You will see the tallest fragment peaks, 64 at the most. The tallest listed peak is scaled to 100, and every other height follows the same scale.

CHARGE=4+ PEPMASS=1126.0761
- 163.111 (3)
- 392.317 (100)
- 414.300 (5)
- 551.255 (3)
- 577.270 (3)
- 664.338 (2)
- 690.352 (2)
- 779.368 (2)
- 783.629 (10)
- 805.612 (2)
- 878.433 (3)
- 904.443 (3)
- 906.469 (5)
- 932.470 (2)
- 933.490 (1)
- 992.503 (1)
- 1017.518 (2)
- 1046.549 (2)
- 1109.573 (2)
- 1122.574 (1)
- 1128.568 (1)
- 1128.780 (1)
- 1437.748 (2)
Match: none found

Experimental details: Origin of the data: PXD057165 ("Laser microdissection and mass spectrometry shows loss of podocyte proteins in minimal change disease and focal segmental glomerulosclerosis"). Sample: Homo sapiens. Recorded for this sample: material: kidney glomeruli (laser-microdissected, FFPE biopsy); clinical group: minimal change disease. Proteolysis was carried out with trypsin. Acquisition was done on Q Exactive.